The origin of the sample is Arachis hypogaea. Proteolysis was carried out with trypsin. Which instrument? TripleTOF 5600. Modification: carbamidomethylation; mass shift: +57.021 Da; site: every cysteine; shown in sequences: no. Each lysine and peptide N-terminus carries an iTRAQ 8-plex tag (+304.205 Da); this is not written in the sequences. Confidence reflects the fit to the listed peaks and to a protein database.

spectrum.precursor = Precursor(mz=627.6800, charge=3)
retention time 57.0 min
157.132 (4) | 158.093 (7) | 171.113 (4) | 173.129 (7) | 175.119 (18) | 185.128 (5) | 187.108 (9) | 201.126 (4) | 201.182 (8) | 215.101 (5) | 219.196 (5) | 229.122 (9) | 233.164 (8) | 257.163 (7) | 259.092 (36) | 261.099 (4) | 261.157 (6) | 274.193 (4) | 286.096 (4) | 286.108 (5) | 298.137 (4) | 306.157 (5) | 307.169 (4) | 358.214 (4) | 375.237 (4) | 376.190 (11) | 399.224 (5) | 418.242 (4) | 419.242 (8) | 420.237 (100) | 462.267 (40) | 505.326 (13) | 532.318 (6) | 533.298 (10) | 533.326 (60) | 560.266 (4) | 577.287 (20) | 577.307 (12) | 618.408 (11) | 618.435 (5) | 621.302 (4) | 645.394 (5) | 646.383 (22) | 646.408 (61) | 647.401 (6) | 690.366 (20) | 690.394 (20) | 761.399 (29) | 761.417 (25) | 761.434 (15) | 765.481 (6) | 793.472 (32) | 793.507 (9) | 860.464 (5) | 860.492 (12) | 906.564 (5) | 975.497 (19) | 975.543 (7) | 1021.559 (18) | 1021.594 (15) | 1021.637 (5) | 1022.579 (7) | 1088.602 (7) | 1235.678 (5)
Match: DLLFLDVALDSTVR (0.99)
PTMs: only the fixed ones
Precursor mass error: -20.2 ppm
Backbone bonds with an ion: 12 of 13
Taxon: Arachis hypogaea
Marked peaks:
157.132 (4) [internal AL-CO] | 158.093 (7) [y1-NH3] | 171.113 (4) [internal VA] | 173.129 (7) [?] | 175.119 (18) [y1] | 185.128 (5) [internal AL] | 187.108 (9) [internal DV-CO] | 201.126 (4) [?] | 201.182 (8) [?] | 215.101 (5) [internal DV] | 219.196 (5) [?] | 229.122 (9) [?] | 233.164 (8) [?] | 257.163 (7) [y2-NH3] | 259.092 (36) [?] | 261.099 (4) [?] | 261.157 (6) [?] | 274.193 (4) [?] | 286.096 (4) [?] | 286.108 (5) [?] | 298.137 (4) [?] | 306.157 (5) [?] | 307.169 (4) [?] | 358.214 (4) [y3-NH3] | 375.237 (4) [y3] | 376.190 (11) [internal FLD] | 399.224 (5) [internal LDVA] | 418.242 (4) [?] | 419.242 (8) [?] | 420.237 (100) [b1] | 462.267 (40) [y4] | 505.326 (13) [a2] | 532.318 (6) [?] | 533.298 (10) [?] | 533.326 (60) [b2] | 560.266 (4) [y5-NH3] | 577.287 (20) [y5] | 577.307 (12) [?] | 618.408 (11) [a3] | 618.435 (5) [?] | 621.302 (4) [?] | 645.394 (5) [?] | 646.383 (22) [?] | 646.408 (61) [b3] | 647.401 (6) [?] | 690.366 (20) [y6] | 690.394 (20) [?] | 761.399 (29) [?] | 761.417 (25) [y7] | 761.434 (15) [?] | 765.481 (6) [a4] | 793.472 (32) [b4] | 793.507 (9) [?] | 860.464 (5) [?] | 860.492 (12) [y8] | 906.564 (5) [b5] | 975.497 (19) [y9] | 975.543 (7) [?] | 1021.559 (18) [?] | 1021.594 (15) [b6] | 1021.637 (5) [?] | 1022.579 (7) [?] | 1088.602 (7) [y10] | 1235.678 (5) [y11]